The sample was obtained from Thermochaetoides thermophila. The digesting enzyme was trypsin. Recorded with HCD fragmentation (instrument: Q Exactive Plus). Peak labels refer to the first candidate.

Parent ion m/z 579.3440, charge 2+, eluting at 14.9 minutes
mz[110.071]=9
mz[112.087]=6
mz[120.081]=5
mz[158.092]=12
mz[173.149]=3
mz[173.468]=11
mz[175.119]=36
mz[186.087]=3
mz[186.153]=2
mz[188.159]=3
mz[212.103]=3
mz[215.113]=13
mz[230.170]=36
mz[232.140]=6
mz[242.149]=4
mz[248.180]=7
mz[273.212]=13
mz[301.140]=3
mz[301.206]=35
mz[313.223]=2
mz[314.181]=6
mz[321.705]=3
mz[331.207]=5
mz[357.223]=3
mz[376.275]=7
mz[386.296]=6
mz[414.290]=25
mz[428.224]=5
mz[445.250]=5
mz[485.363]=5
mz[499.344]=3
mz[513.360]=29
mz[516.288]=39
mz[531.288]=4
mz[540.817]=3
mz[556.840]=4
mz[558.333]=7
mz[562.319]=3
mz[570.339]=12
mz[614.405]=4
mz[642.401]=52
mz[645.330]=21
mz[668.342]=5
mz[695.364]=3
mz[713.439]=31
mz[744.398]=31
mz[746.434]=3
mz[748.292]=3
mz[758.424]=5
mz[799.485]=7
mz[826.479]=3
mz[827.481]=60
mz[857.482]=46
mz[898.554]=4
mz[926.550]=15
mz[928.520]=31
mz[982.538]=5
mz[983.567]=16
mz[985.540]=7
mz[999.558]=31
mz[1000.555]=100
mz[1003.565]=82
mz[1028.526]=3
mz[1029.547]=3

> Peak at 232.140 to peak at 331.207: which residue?
Observed difference: 99.067. Matching residue: valine (V). Residue mass: 99.068.

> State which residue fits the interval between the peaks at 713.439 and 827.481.
With a residue mass of 114.043, asparagine (N) matches the gap of 114.042.

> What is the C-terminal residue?
Arginine, symbol R.

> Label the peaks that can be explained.
y1 +R at 175.119 | y2 +G at 232.140 | y3 +V at 331.207 | y4 +N at 445.250 | y5 +A at 516.288 | y6 +E at 645.330 | y7 +V at 744.398 | y8 +L at 857.482 | b1 +[+229.1629]-A at 301.206 | b2 +L at 414.290 | b3 +V at 513.360 | b4 +E at 642.401 | b5 +A at 713.439 | b6 +N at 827.481 | b7 +V at 926.550 | b8 +G at 983.567 | y1-NH3 at 158.092 | y2-NH3 at 215.113 | y3-NH3 at 314.181 | y4-NH3 at 428.224 | a1 at 273.212 | a2 at 386.296 | a3 at 485.363 | a4 at 614.405 | a6 at 799.485 | a7 at 898.554 | prec-H2O++ at 570.339 | int. AN at 186.087 | immonium R-NH3 at 112.087 | cleaved tag at 230.170

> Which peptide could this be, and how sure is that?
{"[+229.1629]-ALVEANVGR": "confident"}